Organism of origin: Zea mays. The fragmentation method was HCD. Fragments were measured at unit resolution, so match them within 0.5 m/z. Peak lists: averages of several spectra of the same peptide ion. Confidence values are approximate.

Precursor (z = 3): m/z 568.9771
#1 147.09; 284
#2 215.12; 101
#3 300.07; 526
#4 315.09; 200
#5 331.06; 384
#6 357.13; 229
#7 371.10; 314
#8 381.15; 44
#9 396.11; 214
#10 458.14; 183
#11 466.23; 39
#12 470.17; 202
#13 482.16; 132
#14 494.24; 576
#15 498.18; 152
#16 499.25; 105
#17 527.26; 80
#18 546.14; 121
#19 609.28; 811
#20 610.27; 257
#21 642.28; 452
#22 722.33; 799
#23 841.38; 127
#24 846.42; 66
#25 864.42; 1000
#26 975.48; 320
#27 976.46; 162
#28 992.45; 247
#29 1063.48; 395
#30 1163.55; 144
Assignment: ALDSGVVAQAALDVFTK, 0.99
Modifications: none | Calculated mass: 1703.9094 Da | Bond coverage: 8 of 16 | Residues whose order the peaks leave open: A1-D3, S4-V7, V14-T16
Peaks accounted for: y1 +K = 147.09; y4 +VFT = 494.24; y5 +D = 609.28; y6 +L = 722.33; y8 +AA = 864.42; y9 +Q = 992.45; y10 +A = 1063.48; b3 +ALD = 300.07; b7 = 642.28; b8++ +A = 357.13; b9 +Q = 841.38; y8-H2O = 846.42; y9-NH3 = 975.48; y5 isotope = 610.27; y9-NH3 isotope = 976.46